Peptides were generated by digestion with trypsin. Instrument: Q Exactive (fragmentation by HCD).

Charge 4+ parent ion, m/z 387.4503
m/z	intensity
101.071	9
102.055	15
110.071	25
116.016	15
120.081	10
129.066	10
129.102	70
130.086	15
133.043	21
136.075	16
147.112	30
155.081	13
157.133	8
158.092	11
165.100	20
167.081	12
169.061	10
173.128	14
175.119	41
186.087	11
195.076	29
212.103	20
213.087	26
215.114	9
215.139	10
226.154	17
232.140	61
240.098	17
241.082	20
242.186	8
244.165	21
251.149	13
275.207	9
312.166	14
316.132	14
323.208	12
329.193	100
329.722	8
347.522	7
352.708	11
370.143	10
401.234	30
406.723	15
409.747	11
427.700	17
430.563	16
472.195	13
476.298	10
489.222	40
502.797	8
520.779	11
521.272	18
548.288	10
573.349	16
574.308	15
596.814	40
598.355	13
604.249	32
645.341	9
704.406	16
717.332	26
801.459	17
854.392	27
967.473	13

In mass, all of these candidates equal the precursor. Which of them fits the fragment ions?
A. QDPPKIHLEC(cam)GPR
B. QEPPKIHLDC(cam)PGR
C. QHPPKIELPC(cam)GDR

QEPPKIHLDC(cam)PGR, candidate B. Count of matched b and y ions: 4 for A, 14 for B and 3 for C.

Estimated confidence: 99%
Fragment ions: 329.193 (y3+); 232.140 (y2+); 175.119 (y1+); 596.814 (y10++); 489.222 (y4+); 604.249 (y5+); 854.392 (y7+); 717.332 (y6+); 110.071 (Imm-H); 133.043 (Imm-C(cam)); 241.082 (b2-NH3+); 165.100 (y3++); 521.272 (b9-NH3++); 427.700 (y7++); 226.154 (internal PK); 240.098 (b2-H2O+); 704.406 (internal PKIHLD); 430.563 (y11+++); 573.349 (internal PPKIH); 406.723 (b7-H2O++); 102.055 (Imm-E); 312.166 (y3-NH3+); 472.195 (y4-NH3+); 251.149 (internal IH); 967.473 (y8+); 155.081 (internal PG); 323.208 (internal PPK); 520.779 (b9-H2O++); 158.092 (y1-NH3+); 548.288 (y9++); 476.298 (internal PKIH); 101.071 (a1+); 215.114 (y2-NH3+); 645.341 (y11++); 242.186 (internal KI)